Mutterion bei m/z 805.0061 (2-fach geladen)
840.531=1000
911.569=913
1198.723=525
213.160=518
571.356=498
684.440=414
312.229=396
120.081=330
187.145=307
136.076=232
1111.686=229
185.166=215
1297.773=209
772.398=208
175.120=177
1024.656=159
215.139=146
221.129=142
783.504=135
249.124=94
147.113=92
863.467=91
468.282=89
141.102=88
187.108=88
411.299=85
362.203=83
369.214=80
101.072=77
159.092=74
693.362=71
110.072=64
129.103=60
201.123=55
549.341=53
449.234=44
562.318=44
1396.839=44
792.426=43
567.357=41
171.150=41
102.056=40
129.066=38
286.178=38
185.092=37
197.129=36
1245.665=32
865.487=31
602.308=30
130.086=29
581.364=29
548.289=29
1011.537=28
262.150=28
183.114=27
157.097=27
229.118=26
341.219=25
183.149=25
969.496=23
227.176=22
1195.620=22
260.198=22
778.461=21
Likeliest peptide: VIVVSSLAGVLPSVLR
Confidence in the match: high, 99%
Other candidates: none
Chemical formula: C74H133N19O20; Mass error: +0.1 ppm; Intensity explained: 68%; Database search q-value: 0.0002; Protein's organism: Trypanosoma brucei
Fragment annotation: [(175.120, "y1"), (571.356, "y5"), (684.440, "y6"), (783.504, "y7"), (840.531, "y8"), (911.569, "y9"), (1024.656, "y10"), (1111.686, "y11"), (1198.723, "y12"), (1297.773, "y13"), (1396.839, "y14"), (213.160, "b2"), (312.229, "b3"), (411.299, "b4"), (567.357, "b6-H2O"), (185.166, "a2"), (101.072, "int. AG-CO"), (129.066, "int. AG"), (129.103, "int. GV-CO"), (157.097, "int. GV"), (183.114, "int. SL-H2O"), (185.092, "int. PS"), (187.108, "int. VS"), (201.123, "int. SL"), (286.178, "int. VVS"), (341.219, "int. LAGV")]

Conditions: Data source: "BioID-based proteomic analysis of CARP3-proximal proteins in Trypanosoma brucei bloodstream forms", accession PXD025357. organism=Trypanosoma brucei. Sample details: material: cells; time: bloodstream form. Protein digestion was performed with trypsin. Instrument | Q Exactive. Peaks come from MaxQuant's processed lists, in which most multiply charged fragments are given as 1+.